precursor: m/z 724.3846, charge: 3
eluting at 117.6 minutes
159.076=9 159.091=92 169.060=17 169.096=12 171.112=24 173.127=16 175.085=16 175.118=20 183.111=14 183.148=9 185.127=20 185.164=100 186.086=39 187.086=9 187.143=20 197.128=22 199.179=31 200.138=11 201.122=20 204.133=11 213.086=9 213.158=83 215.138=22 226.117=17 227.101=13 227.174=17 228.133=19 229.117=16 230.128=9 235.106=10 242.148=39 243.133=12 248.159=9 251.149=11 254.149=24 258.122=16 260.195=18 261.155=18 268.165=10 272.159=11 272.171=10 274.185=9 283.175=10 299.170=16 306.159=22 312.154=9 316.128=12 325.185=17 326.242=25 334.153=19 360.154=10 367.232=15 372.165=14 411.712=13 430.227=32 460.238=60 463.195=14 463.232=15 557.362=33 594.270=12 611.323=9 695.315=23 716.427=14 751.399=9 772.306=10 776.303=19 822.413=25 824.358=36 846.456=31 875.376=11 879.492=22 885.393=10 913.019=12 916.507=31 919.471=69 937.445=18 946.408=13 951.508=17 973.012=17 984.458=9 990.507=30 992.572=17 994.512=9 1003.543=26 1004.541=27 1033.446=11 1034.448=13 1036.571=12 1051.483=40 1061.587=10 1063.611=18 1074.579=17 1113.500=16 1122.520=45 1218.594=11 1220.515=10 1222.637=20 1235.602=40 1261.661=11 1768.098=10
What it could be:
#1 GKPLSIEEVEVAPPNAHEVR (prob. 85%)
#2 another sequence or form (prob. 15%)
Backbone bonds with an ion: 8 of 19; Specificity: one end was not made by the enzyme; Residues the ladder does not order: G1-P3, L4-S5, I6-V11, P14-N15, A16-E18
Peak annotations: 175.118 y1+; 274.185 y2+; 611.323 y5+; 822.413 y7+; 411.712 y7++; 919.471 y8+; 460.238 y8++; 990.507 y9+; 283.175 b3+; 242.148 b5++; 169.096 b2-NH3+

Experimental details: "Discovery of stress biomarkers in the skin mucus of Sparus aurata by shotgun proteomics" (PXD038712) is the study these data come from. Sample organism: Sparus aurata. The sample: material: skin mucus; treatment: hypoxia. The peptides result from digestion with trypsin. Data acquired on Q Exactive.